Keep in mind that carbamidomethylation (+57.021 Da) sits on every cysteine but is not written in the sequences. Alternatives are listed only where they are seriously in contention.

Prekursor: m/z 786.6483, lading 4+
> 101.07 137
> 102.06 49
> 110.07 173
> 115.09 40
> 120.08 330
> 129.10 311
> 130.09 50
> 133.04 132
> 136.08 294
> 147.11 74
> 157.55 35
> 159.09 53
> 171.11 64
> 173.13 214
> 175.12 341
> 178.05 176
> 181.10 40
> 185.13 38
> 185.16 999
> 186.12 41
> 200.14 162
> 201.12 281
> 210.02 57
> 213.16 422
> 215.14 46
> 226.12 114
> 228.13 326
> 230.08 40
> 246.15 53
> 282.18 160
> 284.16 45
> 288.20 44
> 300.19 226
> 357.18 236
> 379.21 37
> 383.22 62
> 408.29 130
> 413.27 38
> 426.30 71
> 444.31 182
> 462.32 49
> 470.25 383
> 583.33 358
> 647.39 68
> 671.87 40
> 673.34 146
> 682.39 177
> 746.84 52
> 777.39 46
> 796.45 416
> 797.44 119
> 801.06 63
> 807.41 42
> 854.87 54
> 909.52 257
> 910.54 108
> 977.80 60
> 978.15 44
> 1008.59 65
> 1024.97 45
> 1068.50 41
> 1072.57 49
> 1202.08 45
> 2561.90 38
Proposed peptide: VLSLVDDPRNHIENQDECVLNVISHAR isolated at M+1, 70%; VLSLVDDPRN[+0.9840]HIENQDECVLNVISHAR, 10%; VLSLVDDPRNHIEN[+0.9840]QDECVLNVISHAR, 5%
Species: Homo sapiens
Assignments, taking the likeliest candidate: 185.16 [a2] | 213.16 [b2] | 796.45 [y7] | 470.25 [y4] | 583.33 [y5] | 175.12 [y1] | 228.13 [y6^3] | 201.12 [int. LS] | 909.52 [y8] | 357.18 [int. IEN] | 300.19 [b3] | 173.13 [int. LS-28] | 682.39 [y6] | 110.07 [imm. H] | 282.18 [b3-18] | 101.07 [imm. Q] | 133.04 [imm. C(cam)] | 1008.59 [y9] | 801.06 [y20^3] | 383.22 [y3] | 246.15 [y2] | 102.06 [imm. E] | 671.87 [b12-17^2] | 413.27 [b4]

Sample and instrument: The sample originates from Homo sapiens. Sample details: material: colon tissue; method: LC-MS/MS, Q Exactive HF. The proteins underwent trypsin digestion. Fragment ions were generated by HCD.